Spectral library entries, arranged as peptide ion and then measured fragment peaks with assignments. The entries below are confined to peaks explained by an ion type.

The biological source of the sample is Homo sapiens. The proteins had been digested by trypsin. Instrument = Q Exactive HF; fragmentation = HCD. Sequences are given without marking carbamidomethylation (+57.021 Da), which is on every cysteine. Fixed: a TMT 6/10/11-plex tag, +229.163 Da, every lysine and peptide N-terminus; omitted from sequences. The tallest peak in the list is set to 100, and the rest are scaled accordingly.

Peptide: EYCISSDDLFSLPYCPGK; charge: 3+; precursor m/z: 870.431
[120.081,36] [imm F]
[133.043,10] [imm C(cam)]
[136.076,10] [imm Y]
[157.061,3] [int. SS-H2O]
[175.071,7] [int. SS]
[201.123,6] [int. IS]
[203.066,5] [int. SD]
[229.118,3] [int. DL]
[230.170,32] [intact tag]
[233.129,35] [int. PY-CO]
[261.123,21] [int. PY]
[265.679,4] [y(3)^2]
[272.088,4] [int. SSD-H2O]
[290.098,3] [int. SSD]
[318.093,10] [int. SDD]
[324.101,4] [int. YC]
[331.218,4] [a(1)]
[345.694,4] [y(4)^2]
[359.213,15] [b(1)]
[376.276,24] [y(1)]
[405.125,11] [int. SSDD]
[421.154,11] [int. PYC]
[433.297,17] [y(2)]
[494.281,4] [a(2)]
[522.277,15] [b(2)]
[530.350,100] [y(3)]
[654.312,11] [a(3)]
[673.353,3] [y(4)-NH3]
[682.307,53] [b(3)]
[690.381,30] [y(4)]
[767.396,12] [a(4)]
[795.391,38] [b(4)]
[853.445,9] [y(5)]
[882.423,19] [b(5)]
[950.497,45] [y(6)]
[969.455,4] [b(6)]
[1084.483,9] [b(7)]
[1199.510,58] [b(8)]
[1312.594,6] [b(9)]
[1528.683,3] [b(11)-H2O]
Probability: 99%

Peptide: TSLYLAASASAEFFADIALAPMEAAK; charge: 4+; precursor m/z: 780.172
[120.081,100] [imm F]
[136.076,53] [imm Y]
[230.170,41] [intact tag]
[300.155,7] [int. ADI]
[334.140,10] [int. FAD]
[358.143,8] [int. PME]
[376.276,92] [y(1)]
[418.250,6] [b(2)]
[429.181,7] [int. APME]
[447.313,31] [y(2)]
[518.350,29] [y(3)]
[531.334,26] [b(3)]
[647.393,24] [y(4)]
[694.397,83] [b(4)]
[778.434,12] [y(5)]
[807.481,53] [b(5)]
[875.486,55] [y(6)]
[878.519,30] [b(6)]
[946.523,11] [y(7)]
[949.556,18] [b(7)]
[1018.578,7] [b(8)-H2O]
[1036.588,6] [b(8)]
Probability: 99%

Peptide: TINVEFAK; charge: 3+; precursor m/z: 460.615
[120.081,100] [imm F]
[230.170,58] [intact tag]
[303.223,5] [a(1)]
[331.217,28] [b(1)]
[376.275,59] [y(1)]
[416.307,7] [a(2)]
[426.291,4] [b(2)-H2O]
[444.302,33] [b(2)]
[447.313,54] [y(2)]
[530.350,13] [a(3)]
[558.345,91] [b(3)]
[594.381,34] [y(3)]
[629.419,16] [a(4)]
[657.413,22] [b(4)]
[705.412,4] [y(4)-H2O]
[723.423,4] [y(4)]
[786.455,14] [b(5)]
Probability: 99%

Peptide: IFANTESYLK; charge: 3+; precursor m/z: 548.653
[120.081,26] [imm F]
[136.076,73] [imm Y]
[203.103,3] [int. TE-CO]
[223.108,20] [int. SY-CO]
[230.170,70] [intact tag]
[231.098,3] [int. TE]
[251.103,3] [int. SY]
[315.259,18] [a(1)]
[343.254,42] [b(1)]
[359.249,4] [y(1)-NH3]
[376.276,100] [y(1)]
[462.328,7] [a(2)]
[489.360,70] [y(2)]
[490.323,57] [b(2)]
[533.365,7] [a(3)]
[561.360,52] [b(3)]
[647.408,8] [a(4)]
[652.423,15] [y(3)]
[675.403,47] [b(4)]
[739.455,23] [y(4)]
[748.455,8] [a(5)]
[758.440,15] [b(5)-H2O]
[776.450,12] [b(5)]
[877.498,4] [a(6)]
[905.494,8] [b(6)]
[974.516,10] [b(7)-H2O]
[992.525,4] [b(7)]
Probability: 99%

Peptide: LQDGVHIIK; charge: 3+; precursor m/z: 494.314
[110.072,100] [imm H]
[209.140,4] [int. VH-CO]
[223.155,12] [int. HI-CO]
[230.170,22] [intact tag]
[237.134,3] [int. VH]
[251.150,5] [int. HI]
[294.156,3] [int. GVH]
[315.259,4] [a(1)]
[343.254,10] [b(1)]
[370.255,1] [y(4)^2]
[376.276,28] [y(1)]
[440.248,3] [b(6)^2]
[443.318,1] [a(2)]
[471.313,7] [b(2)]
[489.360,40] [y(2)]
[586.340,26] [b(3)]
[602.444,17] [y(3)]
[643.361,43] [b(4)]
[714.435,28] [a(5)]
[739.502,3] [y(4)]
[742.429,27] [b(5)]
[879.489,1] [b(6)]
Probability: 99%